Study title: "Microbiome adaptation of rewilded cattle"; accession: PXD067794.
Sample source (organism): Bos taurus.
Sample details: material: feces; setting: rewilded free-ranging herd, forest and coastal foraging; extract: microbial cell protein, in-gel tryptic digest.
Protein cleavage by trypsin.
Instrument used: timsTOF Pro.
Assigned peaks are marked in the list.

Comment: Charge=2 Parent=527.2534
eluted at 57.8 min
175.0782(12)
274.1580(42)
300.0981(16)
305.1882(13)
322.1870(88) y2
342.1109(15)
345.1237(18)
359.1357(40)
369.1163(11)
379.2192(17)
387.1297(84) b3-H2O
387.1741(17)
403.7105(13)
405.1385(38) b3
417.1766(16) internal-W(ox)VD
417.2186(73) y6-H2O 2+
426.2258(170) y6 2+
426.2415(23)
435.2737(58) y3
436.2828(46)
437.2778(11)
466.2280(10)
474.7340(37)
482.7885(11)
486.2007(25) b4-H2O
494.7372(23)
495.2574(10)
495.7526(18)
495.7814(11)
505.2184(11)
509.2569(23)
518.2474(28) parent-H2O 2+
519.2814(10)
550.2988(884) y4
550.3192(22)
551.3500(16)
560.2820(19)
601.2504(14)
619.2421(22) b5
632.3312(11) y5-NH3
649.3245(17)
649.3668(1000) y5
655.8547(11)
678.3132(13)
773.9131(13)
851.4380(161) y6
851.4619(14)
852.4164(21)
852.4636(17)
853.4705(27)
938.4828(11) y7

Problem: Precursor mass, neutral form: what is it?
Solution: 1052.492 Da, calculated as (m/z − 1.00728) × 2.

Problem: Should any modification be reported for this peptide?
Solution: Yes. Reportable: oxidation on W3.

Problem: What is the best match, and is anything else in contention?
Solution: DSW(ox)VDIFR (fairly high, 90%)